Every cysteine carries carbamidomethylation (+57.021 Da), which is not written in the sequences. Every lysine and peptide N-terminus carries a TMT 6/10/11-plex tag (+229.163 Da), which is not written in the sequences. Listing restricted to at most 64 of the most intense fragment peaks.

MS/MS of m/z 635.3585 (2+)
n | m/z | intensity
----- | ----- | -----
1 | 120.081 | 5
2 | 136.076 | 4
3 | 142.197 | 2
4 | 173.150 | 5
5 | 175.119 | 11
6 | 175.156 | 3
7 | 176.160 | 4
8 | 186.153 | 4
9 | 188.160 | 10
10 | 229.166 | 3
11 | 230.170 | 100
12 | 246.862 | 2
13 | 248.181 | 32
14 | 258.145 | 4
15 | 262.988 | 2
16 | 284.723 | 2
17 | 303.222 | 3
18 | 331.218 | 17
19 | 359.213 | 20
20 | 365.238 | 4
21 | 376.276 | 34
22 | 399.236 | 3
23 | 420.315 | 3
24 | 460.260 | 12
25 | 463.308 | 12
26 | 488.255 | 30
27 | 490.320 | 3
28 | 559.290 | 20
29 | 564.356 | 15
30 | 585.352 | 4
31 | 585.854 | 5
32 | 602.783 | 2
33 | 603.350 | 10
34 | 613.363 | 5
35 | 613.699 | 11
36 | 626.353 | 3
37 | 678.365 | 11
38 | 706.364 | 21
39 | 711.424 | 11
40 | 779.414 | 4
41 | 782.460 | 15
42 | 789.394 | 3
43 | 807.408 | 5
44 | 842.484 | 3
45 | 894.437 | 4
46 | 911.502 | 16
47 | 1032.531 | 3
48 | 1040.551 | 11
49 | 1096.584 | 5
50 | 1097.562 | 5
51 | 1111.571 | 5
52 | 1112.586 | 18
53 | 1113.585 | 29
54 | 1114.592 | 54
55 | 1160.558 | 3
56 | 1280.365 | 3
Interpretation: EEAFTSK
How sure: 99%
Mods: only the fixed ones; Elemental formula: C51[13C]8H94N10[15N]2O18; Matched intensity: 56%; Bonds covered: 6 of 6; Protein: Alpha-1-antichymotrypsin (SERPINA3, P01011); Residues: 334-340; Protein's organism: Homo sapiens
Labelled peaks:
ion	m/z
F immonium	120.08
cleaved tag	230.17
a1	331.22
b1	359.21
y1	376.28
a2	460.26
y2	463.31
b2	488.26
b3	559.29
y3	564.36
precursor-H2O^2+	626.35
a4	678.37
b4	706.36
y4	711.42
a5	779.41
y5	782.46
b5-H2O	789.39
b5	807.41
b6	894.44
y6	911.50

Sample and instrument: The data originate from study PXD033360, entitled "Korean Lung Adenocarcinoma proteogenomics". organism=Homo sapiens. Sample details: material: lung tissue; clinical group: never-smoker lung adenocarcinoma without EGFR or ALK alteration; extract: tryptic peptides, high-pH reversed-phase fraction, global proteome; fraction: 7. Proteolysis: trypsin. Setup: Q Exactive, HCD.